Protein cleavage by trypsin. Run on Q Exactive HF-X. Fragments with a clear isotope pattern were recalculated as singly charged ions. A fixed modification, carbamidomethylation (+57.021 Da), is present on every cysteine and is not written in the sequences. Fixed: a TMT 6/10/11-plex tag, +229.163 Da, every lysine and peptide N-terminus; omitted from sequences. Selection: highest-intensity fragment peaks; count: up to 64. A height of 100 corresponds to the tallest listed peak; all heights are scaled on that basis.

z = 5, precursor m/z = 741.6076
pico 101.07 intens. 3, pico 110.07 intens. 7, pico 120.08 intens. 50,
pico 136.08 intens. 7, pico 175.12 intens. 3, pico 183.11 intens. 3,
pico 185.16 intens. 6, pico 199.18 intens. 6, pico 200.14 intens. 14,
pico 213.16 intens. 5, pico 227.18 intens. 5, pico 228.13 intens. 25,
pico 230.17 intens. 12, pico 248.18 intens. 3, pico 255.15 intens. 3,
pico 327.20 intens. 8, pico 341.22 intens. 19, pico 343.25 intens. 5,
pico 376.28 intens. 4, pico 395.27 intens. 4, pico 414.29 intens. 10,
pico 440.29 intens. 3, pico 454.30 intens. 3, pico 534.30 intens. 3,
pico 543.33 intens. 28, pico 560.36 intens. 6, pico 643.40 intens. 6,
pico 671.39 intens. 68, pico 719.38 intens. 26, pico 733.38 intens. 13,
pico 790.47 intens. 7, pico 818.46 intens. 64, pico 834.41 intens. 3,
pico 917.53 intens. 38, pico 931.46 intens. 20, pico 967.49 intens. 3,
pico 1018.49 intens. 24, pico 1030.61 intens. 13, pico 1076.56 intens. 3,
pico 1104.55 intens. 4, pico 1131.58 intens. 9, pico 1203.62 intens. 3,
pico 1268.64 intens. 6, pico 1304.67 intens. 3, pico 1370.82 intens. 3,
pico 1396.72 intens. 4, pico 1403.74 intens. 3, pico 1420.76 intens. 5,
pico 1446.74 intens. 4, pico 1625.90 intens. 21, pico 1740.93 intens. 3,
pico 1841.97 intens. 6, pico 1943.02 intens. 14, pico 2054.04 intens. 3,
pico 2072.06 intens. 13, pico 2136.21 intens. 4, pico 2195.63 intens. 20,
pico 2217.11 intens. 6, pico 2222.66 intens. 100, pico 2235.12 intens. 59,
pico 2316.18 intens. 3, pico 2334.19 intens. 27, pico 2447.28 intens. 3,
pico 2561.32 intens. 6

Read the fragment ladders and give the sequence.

The uncharged mass of the precursor at m/z 741.6076 (5+) is 3703.002 Da.

y ladder, starting at 19.018 for water plus a proton, read from the C-terminus:
y1 175.12: +156.10 = R
y? 534.30: +359.18 = a gap that this step does not resolve
y? 719.38: +185.08 = possibly A + N, or G + Q
y? 834.41: +115.03 = D
y? 931.46: +97.05 = P
y? 1018.49: +87.03 = S
y? 1131.58: +113.09 = L/I
y? 1268.64: +137.06 = H
y? 1625.90: +357.26 = K(+229.16)
y? 1740.93: +115.03 = D
y? 1841.97: +101.04 = T
y? 1943.02: +101.05 = T
y? 2072.06: +129.04 = E
y? 2235.12: +163.06 = Y
y? 2334.19: +99.07 = V
y? 2447.28: +113.09 = L/I
y? 2561.32: +114.04 = N
Interval from the last y ion to the full peptide (MH+): 1142.69 = a gap that this step does not resolve

b series read N-terminus first; origin at a proton (1.007):
b1 343.25: +342.24 = L/I with the terminal +229.16
b2 414.29: +71.04 = A
b3 543.33: +129.04 = E
b4 671.39: +128.06 = Q
b5 818.46: +147.07 = F
b6 917.53: +99.07 = V
b7 1030.61: +113.08 = L/I
b? 1370.82: +340.21 = a gap that this step does not resolve

Given the precursor mass, the b ion at 1030.61 and the y ion at 2561.32 break bonds that are 113.09 apart: L/I

What the steps support is LAEQFVLLNLVYETTDKHLSPD[185.08][359.18]R; they leave the rest open. Read L as L or I.

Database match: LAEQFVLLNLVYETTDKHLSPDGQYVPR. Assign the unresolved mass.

GQ weighs 185.080, for the gap of 185.08.
YVP weighs 359.185, for the gap of 359.18.
The peptide's calculated mass is 3703.003 Da.

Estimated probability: 99%
Annotation:
* 101.07 = imm(Q)
* 110.07 = imm(H)
* 120.08 = imm(F)
* 136.08 = imm(Y)
* 175.12 = y1
* 185.16 = internal VL-CO
* 199.18 = internal LL-CO
* 200.14 = internal LN-CO
* 213.16 = internal VL
* 227.18 = internal LL
* 228.13 = internal LN
* 230.17 = cleaved tag
* 255.15 = y2-NH3
* 327.20 = internal NLV
* 341.22 = internal LLN
* 343.25 = b1
* 414.29 = b2
* 440.29 = internal VLLN
* 454.30 = internal LLNL
* 534.30 = y4
* 543.33 = b3
* 643.40 = a4
* 671.39 = b4
* 719.38 = y6
* 790.47 = a5
* 818.46 = b5
* 834.41 = y7
* 917.53 = b6
* 931.46 = y8
* 1018.49 = y9
* 1030.61 = b7
* 1131.58 = y10
* 1268.64 = y11
* 1370.82 = b10
* 1625.90 = y12
* 1740.93 = y13
* 1841.97 = y14
* 1943.02 = y15
* 2054.04 = y16-H2O
* 2072.06 = y16
* 2217.11 = y17-H2O
* 2235.12 = y17
* 2316.18 = y18-H2O
* 2334.19 = y18
* 2447.28 = y19
* 2561.32 = y20